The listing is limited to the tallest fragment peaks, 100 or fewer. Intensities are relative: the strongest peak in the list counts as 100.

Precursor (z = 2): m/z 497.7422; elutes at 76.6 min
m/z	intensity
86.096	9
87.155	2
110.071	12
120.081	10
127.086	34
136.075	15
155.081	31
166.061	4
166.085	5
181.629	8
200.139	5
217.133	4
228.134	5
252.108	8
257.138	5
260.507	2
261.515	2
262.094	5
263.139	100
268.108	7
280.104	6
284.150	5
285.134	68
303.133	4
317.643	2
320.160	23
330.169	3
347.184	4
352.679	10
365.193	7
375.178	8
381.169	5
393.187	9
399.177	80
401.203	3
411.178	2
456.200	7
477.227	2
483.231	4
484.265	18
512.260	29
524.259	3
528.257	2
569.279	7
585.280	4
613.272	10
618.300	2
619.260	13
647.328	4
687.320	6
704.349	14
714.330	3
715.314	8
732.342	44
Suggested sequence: FHNIYGPF, probability 0.99
Modifications: none; Error: -1.0 ppm; Explained intensity: 78%; Cleavages seen: 6 of 7; Protein: GDP-mannose 3,5-epimerase (At5g28840, Q93VR3); Residues: 201-208; Organism: Arabidopsis thaliana; Cleavage: one end was not made by the enzyme
Peak identities: y1 = 166.085, y2 = 263.139, y3 = 320.160, b2 = 285.134, b3 = 399.177, b4 = 512.260, b6 = 732.342, b3-H2O = 381.169, b6-H2O = 714.330, b6-NH3 = 715.314, a2 = 257.138, a4 = 484.265, a6 = 704.349, internal-GP-CO = 127.086, internal-GP = 155.081, internal-NI-CO = 200.139, internal-NI = 228.134, internal-HN = 252.108, internal-HNI = 365.193, internal-HNIY = 528.257, L/I immonium = 86.096, H immonium = 110.071, F immonium = 120.081, Y immonium = 136.075

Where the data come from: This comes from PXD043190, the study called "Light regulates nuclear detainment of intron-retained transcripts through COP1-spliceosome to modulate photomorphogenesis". organism=Arabidopsis thaliana. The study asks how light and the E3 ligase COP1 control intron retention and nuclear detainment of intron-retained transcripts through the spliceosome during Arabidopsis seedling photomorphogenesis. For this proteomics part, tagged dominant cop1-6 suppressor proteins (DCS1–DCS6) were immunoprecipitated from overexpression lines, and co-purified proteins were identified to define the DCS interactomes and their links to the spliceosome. Sample details: genotype: DCS1 overexpression (YFP tag); treatment: immunoprecipitation bait DCS1 (YFP tag). The digest was prepared with trypsin. Spectra from Orbitrap Fusion, fragmentation method HCD.